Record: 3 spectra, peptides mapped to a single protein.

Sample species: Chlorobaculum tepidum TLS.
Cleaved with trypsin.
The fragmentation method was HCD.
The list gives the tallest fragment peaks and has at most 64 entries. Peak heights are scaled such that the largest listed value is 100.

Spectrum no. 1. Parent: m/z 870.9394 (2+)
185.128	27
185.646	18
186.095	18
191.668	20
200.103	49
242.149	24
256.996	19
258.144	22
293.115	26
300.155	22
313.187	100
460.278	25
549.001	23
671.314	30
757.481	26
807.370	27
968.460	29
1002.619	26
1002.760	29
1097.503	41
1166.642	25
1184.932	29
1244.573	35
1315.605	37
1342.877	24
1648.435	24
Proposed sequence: IAQLAFESYEEALEK - 99%
Peak identities: b(2) at 185.128 | internal AQ at 200.103 | internal QL at 242.149 | y(2)-H2O at 258.144 | internal YE at 293.115 | b(3) at 313.187 | y(4) at 460.278 | y(8) at 968.460 | y(9) at 1097.503 | y(10) at 1244.573 | y(11) at 1315.605

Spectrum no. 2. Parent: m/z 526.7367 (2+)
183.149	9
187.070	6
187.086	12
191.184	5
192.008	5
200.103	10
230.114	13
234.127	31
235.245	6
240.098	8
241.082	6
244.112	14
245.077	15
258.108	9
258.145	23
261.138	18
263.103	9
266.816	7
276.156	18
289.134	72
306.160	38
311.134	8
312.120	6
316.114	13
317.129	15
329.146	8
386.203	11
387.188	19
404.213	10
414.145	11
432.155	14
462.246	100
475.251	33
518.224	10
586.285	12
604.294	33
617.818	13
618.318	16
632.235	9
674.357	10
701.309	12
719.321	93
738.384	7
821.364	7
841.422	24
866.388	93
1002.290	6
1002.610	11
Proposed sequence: WFDEAQEK - 99%
Peak identities: internal AQ at 200.103 | internal QE-CO at 230.114 | internal QE-H2O at 240.098 | internal DE at 245.077 | internal QE at 258.108 | y(2)-H2O at 258.145 | internal FD at 263.103 | y(2) at 276.156 | a(2) at 306.160 | internal EAQ-H2O at 311.134 | internal DEA at 316.114 | internal EAQ at 329.146 | y(3)-H2O at 386.203 | y(3)-NH3 at 387.188 | y(3) at 404.213 | y(4) at 475.251 | precursor-NH3^2+ at 518.224 | y(5)-H2O at 586.285 | y(5) at 604.294 | y(6)-H2O at 701.309 | y(6) at 719.321 | y(7) at 866.388

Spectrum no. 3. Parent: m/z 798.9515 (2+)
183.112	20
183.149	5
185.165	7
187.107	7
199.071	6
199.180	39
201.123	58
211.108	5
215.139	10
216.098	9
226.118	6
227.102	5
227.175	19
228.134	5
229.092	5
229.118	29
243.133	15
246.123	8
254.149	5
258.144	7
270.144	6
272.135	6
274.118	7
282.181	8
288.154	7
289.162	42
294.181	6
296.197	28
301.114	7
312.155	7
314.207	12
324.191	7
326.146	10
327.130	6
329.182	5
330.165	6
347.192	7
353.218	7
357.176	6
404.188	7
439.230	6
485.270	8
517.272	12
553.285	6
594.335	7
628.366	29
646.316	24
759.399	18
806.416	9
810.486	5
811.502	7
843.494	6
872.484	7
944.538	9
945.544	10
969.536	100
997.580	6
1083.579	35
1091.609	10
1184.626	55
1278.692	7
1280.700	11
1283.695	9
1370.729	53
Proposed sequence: LISVTNPLIEIDNR - 99%
Peak identities: internal IS-H2O at 183.112 | internal SV at 187.107 | a(2) at 199.180 | internal IS at 201.123 | internal IE-CO at 215.139 | internal TN at 216.098 | b(2) at 227.175 | internal IE at 243.133 | internal SVT-H2O at 270.144 | y(2)-NH3 at 272.135 | internal SVT at 288.154 | y(2) at 289.162 | b(3)-H2O at 296.197 | b(3) at 314.207 | y(3) at 404.188 | y(8)^2+ at 485.270 | y(4) at 517.272 | b(6) at 628.366 | y(5) at 646.316 | y(6) at 759.399 | y(7) at 872.484 | y(8) at 969.536 | y(9) at 1083.579 | y(10) at 1184.626 | y(11) at 1283.695 | y(12) at 1370.729
Likely interfering peptide: EVLESWANGEWFTSKPALAEK/3 at m/z 798.07, with b(2) at 229.118 | y(3) at 347.192 | y(8) at 843.494 | y(9) at 944.538 | y(10) at 1091.609

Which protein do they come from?
FAD-dependent thymidylate synthase (thyX, Q8KC72).

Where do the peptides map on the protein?
LISVTNPLIEIDNR (5-18), WFDEAQEK (125-132), IAQLAFESYEEALEK (133-147).

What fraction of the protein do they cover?
17% coverage, from 37 of 219 residues.